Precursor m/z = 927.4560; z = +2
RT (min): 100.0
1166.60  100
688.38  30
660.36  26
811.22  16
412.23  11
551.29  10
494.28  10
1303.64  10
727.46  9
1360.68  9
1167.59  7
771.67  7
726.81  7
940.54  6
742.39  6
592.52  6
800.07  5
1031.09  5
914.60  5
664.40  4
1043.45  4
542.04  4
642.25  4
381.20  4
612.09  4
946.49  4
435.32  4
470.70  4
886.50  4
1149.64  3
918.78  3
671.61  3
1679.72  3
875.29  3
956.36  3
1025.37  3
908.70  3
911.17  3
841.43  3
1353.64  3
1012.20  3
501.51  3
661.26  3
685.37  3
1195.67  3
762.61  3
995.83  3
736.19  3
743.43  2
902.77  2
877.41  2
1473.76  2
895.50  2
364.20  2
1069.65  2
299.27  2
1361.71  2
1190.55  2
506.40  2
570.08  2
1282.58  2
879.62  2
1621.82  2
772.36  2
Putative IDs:
1. [TMT6plex]-C[Trioxidation]LGHPEEFYNLVR	0.90
Mods: a TMT 6/10/11-plex tag on the N-terminus and trioxidation on C1
Error: -0.3 ppm
Protein match: Squalene synthase (FDFT1, P37268)
Residues: 6-18
Organism: Homo sapiens
Precursor neutral mass: 1852.897 Da
Fragment annotation: y(9) (1166.60) | b(4) (688.38) | a(4) (660.36) | b(3) (551.29) | b(2) (494.28) | y(10) (1303.64) | y(11) (1360.68) | y(9) iso1 (1167.59) | y(7) (940.54) | y(5) (664.40) | b(7) (1043.45) | b(1) (381.20) | y(7)(2+) (470.70) | a(6) (886.50) | y(9)-NH3 (1149.64) | b(12) (1679.72) | b(9) (1353.64) | y(12) (1473.76) | y(8) (1069.65) | y(11) iso1 (1361.71) | b(8) (1190.55)

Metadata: Source species: Homo sapiens. Sample conditions: fraction: 2. The peptides result from digestion with trypsin. Precursors were fragmented using CID; instrument: Orbitrap Fusion Lumos. Fragment masses are of low resolution, good to about 0.5 m/z.